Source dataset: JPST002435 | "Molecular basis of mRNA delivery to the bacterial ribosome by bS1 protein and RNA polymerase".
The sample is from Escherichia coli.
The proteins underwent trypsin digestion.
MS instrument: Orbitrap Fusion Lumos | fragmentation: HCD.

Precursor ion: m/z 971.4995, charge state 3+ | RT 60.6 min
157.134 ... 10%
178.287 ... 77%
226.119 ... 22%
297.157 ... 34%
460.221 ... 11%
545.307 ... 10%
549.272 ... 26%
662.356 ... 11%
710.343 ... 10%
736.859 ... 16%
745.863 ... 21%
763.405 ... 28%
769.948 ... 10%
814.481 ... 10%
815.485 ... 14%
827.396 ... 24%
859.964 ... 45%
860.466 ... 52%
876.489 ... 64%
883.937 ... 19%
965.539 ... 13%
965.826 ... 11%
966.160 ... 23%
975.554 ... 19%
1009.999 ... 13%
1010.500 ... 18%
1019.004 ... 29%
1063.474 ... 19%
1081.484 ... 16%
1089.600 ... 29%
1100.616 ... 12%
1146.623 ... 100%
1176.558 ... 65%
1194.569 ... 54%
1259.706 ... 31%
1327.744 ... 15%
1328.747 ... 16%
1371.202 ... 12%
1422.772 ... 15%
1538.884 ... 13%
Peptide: EPIAEC(+57.02)HMLLPQAYLGNVITLC(+57.02)VE(+14.02)K
Confidence: 85%
Next best: none close
Mods: carbamidomethylation on C6, carbamidomethylation on C22 and methylation on E24; Molecular formula: C129H210N32O38S3; Precursor error: +4.1 ppm; Share of listed intensity explained: 80%; Protein: Elongation factor 4 (lepA, P60787); Location: 401-425; Neutral mass: 2911.477 Da; Residues whose order the peaks leave open: E1-L9, P11-Q12, C22-K25
Ions assigned:
| m/z | ion |
|---|---|
| 226.119 | int PQ |
| 297.157 | int PQA |
| 460.221 | int PQAY |
| 545.307 | y9^2 |
| 549.272 | y4 |
| 662.356 | y5 |
| 710.343 | b12^2 |
| 736.859 | b13-18^2 |
| 745.863 | b13^2 |
| 763.405 | y6 |
| 827.396 | b14^2 |
| 859.964 | y15^2 |
| 860.466 | y15^2 isotope |
| 876.489 | y7 |
| 883.937 | b15^2 |
| 965.826 | p-17^3 |
| 966.160 | p-17^3 isotope |
| 975.554 | y8 |
| 1009.999 | b18-18^2 |
| 1010.500 | b18-17^2 |
| 1019.004 | b18^2 |
| 1063.474 | b9-18 |
| 1081.484 | b9 |
| 1089.600 | y9 |
| 1146.623 | y10 |
| 1176.558 | b10-18 |
| 1194.569 | b10 |
| 1259.706 | y11 |
| 1422.772 | y12 |